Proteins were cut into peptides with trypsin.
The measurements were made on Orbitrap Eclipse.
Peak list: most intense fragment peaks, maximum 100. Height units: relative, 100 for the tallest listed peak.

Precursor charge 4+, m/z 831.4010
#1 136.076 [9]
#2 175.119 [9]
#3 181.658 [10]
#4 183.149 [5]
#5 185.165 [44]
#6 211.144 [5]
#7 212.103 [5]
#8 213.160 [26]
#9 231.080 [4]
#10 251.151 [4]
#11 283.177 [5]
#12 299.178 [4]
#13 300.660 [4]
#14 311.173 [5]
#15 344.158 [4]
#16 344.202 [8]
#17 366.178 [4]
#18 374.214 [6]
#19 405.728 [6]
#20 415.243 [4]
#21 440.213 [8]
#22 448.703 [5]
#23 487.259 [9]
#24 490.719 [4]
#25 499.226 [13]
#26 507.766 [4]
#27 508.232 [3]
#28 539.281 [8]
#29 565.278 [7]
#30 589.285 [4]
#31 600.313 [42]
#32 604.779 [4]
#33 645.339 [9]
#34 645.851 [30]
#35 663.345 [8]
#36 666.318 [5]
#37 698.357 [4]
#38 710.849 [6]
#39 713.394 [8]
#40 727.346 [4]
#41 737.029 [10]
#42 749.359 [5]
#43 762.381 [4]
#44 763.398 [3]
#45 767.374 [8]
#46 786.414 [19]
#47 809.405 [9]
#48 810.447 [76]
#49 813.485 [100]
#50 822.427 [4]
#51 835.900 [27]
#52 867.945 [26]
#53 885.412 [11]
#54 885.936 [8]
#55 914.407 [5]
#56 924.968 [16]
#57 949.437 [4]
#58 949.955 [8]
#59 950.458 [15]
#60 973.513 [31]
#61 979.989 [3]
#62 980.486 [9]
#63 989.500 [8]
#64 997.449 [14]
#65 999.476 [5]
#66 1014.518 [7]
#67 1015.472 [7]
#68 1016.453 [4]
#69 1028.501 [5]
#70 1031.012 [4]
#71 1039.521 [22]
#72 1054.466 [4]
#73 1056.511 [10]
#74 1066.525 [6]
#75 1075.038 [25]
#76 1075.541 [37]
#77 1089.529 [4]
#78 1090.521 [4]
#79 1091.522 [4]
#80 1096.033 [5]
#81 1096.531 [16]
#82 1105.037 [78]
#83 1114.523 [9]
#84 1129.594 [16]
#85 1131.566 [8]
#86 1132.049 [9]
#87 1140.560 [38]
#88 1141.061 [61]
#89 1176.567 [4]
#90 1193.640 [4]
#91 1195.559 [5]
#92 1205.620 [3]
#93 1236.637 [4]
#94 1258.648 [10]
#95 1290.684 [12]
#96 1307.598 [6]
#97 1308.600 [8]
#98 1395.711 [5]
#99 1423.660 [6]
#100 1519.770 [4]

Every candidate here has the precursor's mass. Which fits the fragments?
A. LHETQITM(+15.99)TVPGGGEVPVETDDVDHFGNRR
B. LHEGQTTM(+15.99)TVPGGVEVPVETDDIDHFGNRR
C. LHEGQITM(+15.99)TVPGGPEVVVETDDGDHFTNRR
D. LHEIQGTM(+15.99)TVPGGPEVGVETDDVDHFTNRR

B, that is, LHEGQTTM(+15.99)TVPGGVEVPVETDDIDHFGNRR. How many b and y ions match? 4 for A, 17 for B, 3 for C and 3 for D.

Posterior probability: 0.99
Interpreted peaks: y1 at 175.119, y6 at 786.414, y8 at 1014.518, y8^2+ at 507.766, y14^2+ at 835.900, y16^2+ at 949.955, y19^2+ at 1056.511, y20^2+ at 1105.037, y20^3+ at 737.029, b2 at 251.151, b5 at 565.278, b6 at 666.318, b7 at 767.374, b8 at 914.407, b9^2+ at 508.232, b10 at 1114.523, b18^2+ at 924.968, y20-18^2+ at 1096.033, b7-18 at 749.359, b8-18^2+ at 448.703, b9-18 at 997.449, b9-18^2+ at 499.226, b13-18 at 1307.598, b13-17 at 1308.600, b19-18^2+ at 980.486, b20-18^2+ at 1031.012, int. PGG at 212.103, int. VPGG at 311.173, int. IDH at 366.178, int. PGGVE at 440.213, int. PGGVEV at 539.281, y16^2+ isotope at 950.458